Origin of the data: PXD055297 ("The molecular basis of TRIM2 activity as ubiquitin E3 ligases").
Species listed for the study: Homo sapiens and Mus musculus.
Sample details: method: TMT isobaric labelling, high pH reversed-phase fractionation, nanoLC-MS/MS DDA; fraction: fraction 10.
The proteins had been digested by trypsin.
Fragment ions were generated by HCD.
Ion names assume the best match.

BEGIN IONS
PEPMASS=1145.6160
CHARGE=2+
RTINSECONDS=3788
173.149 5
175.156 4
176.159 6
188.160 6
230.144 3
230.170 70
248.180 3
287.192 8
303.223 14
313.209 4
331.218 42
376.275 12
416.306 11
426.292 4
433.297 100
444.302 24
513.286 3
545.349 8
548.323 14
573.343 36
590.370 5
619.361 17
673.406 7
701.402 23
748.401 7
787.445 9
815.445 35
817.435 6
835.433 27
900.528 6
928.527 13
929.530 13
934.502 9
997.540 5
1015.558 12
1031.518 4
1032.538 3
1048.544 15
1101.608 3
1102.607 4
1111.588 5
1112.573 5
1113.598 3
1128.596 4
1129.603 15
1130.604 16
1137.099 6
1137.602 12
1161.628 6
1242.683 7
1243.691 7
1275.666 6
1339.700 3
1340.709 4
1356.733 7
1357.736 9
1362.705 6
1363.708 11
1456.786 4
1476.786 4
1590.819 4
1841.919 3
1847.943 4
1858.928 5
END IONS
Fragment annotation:
376.275 y1 +K(tmt)
433.297 y2 +G
548.323 y3 +D
619.361 y4 +A
748.401 y5 +E
835.433 y6 +S
934.502 y7 +V
1048.544 y8 +N
1161.628 y9 +I
1275.666 y10 +N
1362.705 y11 +S
331.218 b1 +(tmt)-T
444.302 b2 +I
573.343 b3 +E
701.402 b4 +Q
815.445 b5 +N
928.527 b6 +L
1015.558 b7 +S
1129.603 b8 +N
1242.683 b9 +I
1356.733 b10 +N
1031.518 y8-NH3
426.292 b2-H2O
1111.588 b8-H2O
1112.573 b8-NH3
1339.700 b10-NH3
303.223 a1
416.306 a2
545.349 a3
673.406 a4
787.445 a5
900.528 a6
1101.608 a8
1137.099 precursor-NH3(2+)
230.170 cleaved tag
929.530 b6 iso1
1102.607 a8 iso1
1130.604 b8 iso1
1137.602 precursor-NH3(2+) iso1
1243.691 b9 iso1
1340.709 b10-NH3 iso1
1357.736 b10 iso1
Potential peptides:
* (tmt)-TIEQNLSNINVSEADGK(tmt) (0.99)
Mass error: -1.9 ppm; Explained intensity: 86%; Bond coverage: 16 of 16; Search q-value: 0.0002; Source protein: Condensin complex subunit 2 (Ncaph, Q8C156); Residues: 216-232; Protein's organism: Mus musculus; Neutral mass: 2289.217 Da; Order taken from the database: none